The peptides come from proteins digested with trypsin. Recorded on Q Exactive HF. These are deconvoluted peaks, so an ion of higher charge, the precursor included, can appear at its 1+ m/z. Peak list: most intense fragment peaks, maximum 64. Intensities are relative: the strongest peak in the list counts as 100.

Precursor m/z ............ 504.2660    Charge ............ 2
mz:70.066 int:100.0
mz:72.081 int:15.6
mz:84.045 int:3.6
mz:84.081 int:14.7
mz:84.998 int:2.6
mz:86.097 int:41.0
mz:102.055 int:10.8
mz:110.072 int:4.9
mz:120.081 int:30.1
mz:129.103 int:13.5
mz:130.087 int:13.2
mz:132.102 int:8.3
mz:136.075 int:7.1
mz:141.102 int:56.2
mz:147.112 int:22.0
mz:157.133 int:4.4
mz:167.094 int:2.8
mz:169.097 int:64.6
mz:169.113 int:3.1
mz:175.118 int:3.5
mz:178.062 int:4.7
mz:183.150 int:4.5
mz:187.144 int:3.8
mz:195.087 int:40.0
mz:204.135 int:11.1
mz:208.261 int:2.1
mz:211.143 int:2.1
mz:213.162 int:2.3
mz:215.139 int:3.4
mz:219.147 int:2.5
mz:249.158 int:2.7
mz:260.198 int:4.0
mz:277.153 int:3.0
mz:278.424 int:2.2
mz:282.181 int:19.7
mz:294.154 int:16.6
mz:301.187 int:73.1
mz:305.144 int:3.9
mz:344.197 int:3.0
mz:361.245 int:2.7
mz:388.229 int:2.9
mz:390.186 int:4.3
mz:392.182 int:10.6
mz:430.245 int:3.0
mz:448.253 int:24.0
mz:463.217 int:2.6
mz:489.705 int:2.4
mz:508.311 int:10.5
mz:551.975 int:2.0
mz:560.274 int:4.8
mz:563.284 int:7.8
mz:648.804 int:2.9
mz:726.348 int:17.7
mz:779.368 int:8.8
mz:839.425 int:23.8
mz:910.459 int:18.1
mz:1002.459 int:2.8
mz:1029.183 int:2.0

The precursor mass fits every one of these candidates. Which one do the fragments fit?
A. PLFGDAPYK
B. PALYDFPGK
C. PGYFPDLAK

Which one? B, PALYDFPGK. Compare the matched b and y ions: 3 for A, 11 for B and 2 for C.

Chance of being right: 90%
Identified fragments: 70.066: immonium P | 84.081: immonium K-NH3 | 86.097: immonium L/I | 120.081: immonium F | 129.103: y1-H2O | 130.087: y1-NH3 | 136.075: immonium Y | 141.102: a2 | 147.112: y1 | 169.097: b2 | 204.135: y2 | 249.158: internal LY-CO | 277.153: internal LY | 282.181: b3 | 301.187: y3 | 392.182: internal LYD | 430.245: y4-H2O | 448.253: y4 | 463.217: internal ALYD | 560.274: b5 | 563.284: y5 | 726.348: y6 | 839.425: y7 | 910.459: y8